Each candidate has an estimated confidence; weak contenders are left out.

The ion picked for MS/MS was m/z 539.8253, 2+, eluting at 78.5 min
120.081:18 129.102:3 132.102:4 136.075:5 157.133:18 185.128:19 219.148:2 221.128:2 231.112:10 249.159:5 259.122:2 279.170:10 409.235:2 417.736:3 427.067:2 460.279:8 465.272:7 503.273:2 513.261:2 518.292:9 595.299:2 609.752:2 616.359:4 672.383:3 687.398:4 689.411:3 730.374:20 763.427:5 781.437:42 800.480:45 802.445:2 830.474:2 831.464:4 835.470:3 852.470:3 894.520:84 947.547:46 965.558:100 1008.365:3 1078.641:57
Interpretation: IAISRMKFL
P(correct): 0.99
Mods: none | Calculated monoisotopic mass: 1077.6369 Da | Precursor error: -0.8 ppm | Backbone bonds with an ion: 6 of 8 | Organism: Homo sapiens | Neutral mass: 1077.636 Da | Stretches of unproven order: S4-M6
Labelled peaks:
120.081 18 imm F
129.102 3 unassigned
132.102 4 y1
136.075 5 unassigned
157.133 18 a2
185.128 19 b2
219.148 2 unassigned
221.128 2 unassigned
231.112 10 unassigned
249.159 5 unassigned
259.122 2 unassigned
279.170 10 y2
409.235 2 unassigned
417.736 3 unassigned
427.067 2 unassigned
460.279 8 unassigned
465.272 7 b8-H2O^2
503.273 2 int(SRMK)
513.261 2 unassigned
518.292 9 unassigned
595.299 2 unassigned
609.752 2 unassigned
616.359 4 unassigned
672.383 3 b6
687.398 4 unassigned
689.411 3 unassigned
730.374 20 unassigned
763.427 5 y6-H2O
781.437 42 y6
800.480 45 b7
802.445 2 unassigned
830.474 2 unassigned
831.464 4 unassigned
835.470 3 unassigned
852.470 3 unassigned
894.520 84 y7
947.547 46 b8
965.558 100 y8
1008.365 3 unassigned
1078.641 57 p

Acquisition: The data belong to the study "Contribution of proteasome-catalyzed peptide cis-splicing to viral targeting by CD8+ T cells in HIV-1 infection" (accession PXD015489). The origin of the sample is Homo sapiens. Sample details: strain: CD4.221 HLA-C*03:03 transfectant; material: B cell line cells; treatment: HIV-1 NL4-3 infection; extract: HLA class I-bound peptides (W6/32 immunoprecipitation). No protease was added before measurement. Acquisition was done on Orbitrap Fusion Lumos.